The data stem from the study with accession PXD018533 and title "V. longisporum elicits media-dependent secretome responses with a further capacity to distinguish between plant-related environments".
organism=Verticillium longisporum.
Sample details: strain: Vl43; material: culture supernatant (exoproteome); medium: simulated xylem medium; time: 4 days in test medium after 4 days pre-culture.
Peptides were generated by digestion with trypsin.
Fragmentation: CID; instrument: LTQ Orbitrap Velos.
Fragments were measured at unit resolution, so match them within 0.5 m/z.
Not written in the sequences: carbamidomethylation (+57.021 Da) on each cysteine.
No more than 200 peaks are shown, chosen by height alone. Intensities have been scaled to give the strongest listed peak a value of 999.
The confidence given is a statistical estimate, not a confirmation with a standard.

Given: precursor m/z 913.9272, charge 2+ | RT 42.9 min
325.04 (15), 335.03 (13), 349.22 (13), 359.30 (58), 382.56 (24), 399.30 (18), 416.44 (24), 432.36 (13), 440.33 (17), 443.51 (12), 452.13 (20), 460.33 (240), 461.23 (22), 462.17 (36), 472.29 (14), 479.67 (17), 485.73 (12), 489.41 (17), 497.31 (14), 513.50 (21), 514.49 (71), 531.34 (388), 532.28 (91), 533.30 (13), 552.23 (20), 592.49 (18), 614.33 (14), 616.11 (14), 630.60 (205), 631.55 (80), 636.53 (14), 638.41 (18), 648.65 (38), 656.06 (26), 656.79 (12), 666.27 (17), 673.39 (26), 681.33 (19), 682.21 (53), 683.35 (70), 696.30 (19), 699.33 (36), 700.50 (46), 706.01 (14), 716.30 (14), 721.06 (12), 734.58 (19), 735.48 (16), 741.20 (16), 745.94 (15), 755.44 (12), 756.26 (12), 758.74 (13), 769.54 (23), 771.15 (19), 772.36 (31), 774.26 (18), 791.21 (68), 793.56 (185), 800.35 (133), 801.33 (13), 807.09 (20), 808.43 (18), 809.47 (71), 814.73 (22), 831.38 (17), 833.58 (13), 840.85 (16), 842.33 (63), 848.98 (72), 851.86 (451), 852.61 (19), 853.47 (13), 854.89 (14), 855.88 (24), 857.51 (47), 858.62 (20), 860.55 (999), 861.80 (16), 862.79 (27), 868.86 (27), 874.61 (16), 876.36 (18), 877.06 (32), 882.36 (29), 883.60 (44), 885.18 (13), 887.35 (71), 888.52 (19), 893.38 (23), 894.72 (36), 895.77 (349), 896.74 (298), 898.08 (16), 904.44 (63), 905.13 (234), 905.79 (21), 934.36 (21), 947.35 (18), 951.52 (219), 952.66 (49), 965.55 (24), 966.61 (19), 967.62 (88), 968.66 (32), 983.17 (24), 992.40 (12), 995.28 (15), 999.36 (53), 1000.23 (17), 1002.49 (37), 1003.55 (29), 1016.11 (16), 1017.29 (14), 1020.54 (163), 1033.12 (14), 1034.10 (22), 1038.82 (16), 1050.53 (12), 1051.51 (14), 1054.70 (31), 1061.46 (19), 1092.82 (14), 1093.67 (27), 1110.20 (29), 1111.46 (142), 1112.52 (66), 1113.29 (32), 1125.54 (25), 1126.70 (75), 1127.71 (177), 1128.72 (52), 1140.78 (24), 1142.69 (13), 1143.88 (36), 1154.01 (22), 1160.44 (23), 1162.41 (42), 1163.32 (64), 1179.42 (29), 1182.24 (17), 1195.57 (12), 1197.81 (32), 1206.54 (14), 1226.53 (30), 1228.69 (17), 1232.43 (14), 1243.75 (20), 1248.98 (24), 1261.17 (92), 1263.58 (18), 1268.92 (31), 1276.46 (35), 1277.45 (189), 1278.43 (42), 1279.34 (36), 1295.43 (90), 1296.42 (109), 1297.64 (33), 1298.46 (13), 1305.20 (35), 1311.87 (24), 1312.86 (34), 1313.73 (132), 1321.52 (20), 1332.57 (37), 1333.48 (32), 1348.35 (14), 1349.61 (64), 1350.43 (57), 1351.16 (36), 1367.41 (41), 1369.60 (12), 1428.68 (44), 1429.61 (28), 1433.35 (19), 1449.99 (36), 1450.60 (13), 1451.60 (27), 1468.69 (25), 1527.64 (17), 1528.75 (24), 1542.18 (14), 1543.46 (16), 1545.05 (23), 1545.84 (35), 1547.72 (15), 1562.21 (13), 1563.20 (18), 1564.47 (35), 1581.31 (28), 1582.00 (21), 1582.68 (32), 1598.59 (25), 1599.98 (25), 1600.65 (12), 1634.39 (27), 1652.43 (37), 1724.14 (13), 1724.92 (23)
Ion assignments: no ion series assigned
ID: no peptide assigned
Observed mass: 1825.840 Da